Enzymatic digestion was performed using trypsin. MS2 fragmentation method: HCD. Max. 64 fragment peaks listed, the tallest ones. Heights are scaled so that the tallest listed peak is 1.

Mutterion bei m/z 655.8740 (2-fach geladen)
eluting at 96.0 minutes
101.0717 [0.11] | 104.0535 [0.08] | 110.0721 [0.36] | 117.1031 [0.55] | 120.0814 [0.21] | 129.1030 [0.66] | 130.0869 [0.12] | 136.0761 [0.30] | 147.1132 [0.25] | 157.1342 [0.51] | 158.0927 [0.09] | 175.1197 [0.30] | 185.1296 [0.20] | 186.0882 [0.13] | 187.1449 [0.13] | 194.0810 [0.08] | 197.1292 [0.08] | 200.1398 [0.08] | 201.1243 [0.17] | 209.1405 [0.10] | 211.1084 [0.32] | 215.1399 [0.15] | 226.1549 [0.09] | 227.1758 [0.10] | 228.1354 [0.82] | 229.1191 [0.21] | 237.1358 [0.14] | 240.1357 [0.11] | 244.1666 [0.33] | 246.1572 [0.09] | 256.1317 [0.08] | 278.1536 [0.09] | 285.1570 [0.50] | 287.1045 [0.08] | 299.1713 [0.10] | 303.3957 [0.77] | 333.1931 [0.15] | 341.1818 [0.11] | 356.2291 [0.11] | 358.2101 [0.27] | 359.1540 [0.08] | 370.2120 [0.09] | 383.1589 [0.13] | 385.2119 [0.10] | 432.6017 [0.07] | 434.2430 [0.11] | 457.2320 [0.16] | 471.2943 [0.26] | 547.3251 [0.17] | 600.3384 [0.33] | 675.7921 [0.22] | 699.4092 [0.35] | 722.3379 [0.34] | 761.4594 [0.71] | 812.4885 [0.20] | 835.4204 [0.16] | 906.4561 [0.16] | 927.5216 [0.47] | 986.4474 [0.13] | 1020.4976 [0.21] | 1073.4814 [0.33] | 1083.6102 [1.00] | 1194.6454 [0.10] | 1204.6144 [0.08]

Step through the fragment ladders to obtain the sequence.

Precursor m/z 655.8740 at 2+ works out to 1309.733 Da neutral mass.

y ladder, starting at 19.018 for water plus a proton, read from the C-terminus:
y1 147.1132: +128.0954 = K
y2 244.1666: +97.0534 = P
y3 358.2101: +114.0435 = N
y4 471.2943: +113.0842 = L/I
y5 600.3384: +129.0441 = E
y6 699.4092: +99.0708 = V
y7 812.4885: +113.0793 = L/I
y8 927.5216: +115.0331 = D
y ion 1083.6102: +156.0886 = a gap that fits R, or G + V (order open)
From the last y ion up to MH+: 227.13 = a gap that fits A + R, or L/I + N, or Q + V (order open)

b series, read from the N-terminus, starting from a proton (1.007):
b2 228.1354: +227.1281 = a gap that fits A + R, or L/I + N, or Q + V (order open)
b3 285.1570: +57.0216 = G

Between the cleavages of b 285.1570 and y 927.5216, by the precursor mass: 99.07 = V

What the steps support is <227.1281>GVDLVELNPK; they leave the rest open. Read L as L or I.

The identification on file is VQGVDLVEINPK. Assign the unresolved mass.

The gap of 227.1281 is VQ, calculated 227.127.
The whole peptide comes to 1309.724 Da, against 1309.733 measured.

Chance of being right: 0.99
Assigned peaks: 147.1132 y1, 244.1666 y2, 358.2101 y3, 471.2943 y4, 600.3384 y5, 699.4092 y6, 812.4885 y7, 927.5216 y8, 1083.6102 y10, 228.1354 b2, 285.1570 b3, 129.1030 y1-H2O, 130.0869 y1-NH3, 226.1549 y2-H2O, 341.1818 y3-NH3, 1194.6454 y11-NH3, 211.1084 b2-NH3, 200.1398 a2, 385.2119 int(GVDL), 457.2320 int(DLVE), 101.0717 imm(Q)